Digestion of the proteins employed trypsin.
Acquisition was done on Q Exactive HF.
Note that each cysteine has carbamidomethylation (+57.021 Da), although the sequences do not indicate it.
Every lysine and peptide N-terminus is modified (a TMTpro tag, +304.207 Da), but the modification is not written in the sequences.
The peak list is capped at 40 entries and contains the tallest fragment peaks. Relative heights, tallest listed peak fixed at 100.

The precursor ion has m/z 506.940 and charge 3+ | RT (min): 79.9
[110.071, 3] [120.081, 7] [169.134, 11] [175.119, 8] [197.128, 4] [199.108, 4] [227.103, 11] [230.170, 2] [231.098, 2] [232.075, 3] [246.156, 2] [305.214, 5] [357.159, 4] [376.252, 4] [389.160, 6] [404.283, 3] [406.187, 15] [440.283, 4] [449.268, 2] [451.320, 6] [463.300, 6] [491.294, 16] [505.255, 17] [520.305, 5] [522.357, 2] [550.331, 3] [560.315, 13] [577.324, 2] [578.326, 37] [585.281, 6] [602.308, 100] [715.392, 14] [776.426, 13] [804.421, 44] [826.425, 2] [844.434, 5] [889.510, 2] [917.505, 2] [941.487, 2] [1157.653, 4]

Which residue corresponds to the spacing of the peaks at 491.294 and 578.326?
The peaks are 87.032 apart, matching serine (S) with residue mass 87.032.

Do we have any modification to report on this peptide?
The answer is no.

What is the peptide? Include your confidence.
WSPELPVCAR, probability 99%

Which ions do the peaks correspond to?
{"175.12": "y1", "246.16": "y2", "406.19": "y3", "505.26": "y4", "602.31": "y5", "715.39": "y6", "844.43": "y7", "941.49": "y8", "491.29": "b1", "578.33": "b2", "804.42": "b4", "917.51": "b5", "389.16": "y3-NH3", "585.28": "y5-NH3", "826.43": "y7-H2O", "560.32": "b2-H2O", "463.30": "a1", "550.33": "a2", "776.43": "a4", "889.51": "a5", "169.13": "int PV-CO", "197.13": "int PV", "199.11": "int PE-CO", "227.10": "int PE", "232.08": "int CA", "357.16": "int PVC", "305.21": "whole tag"}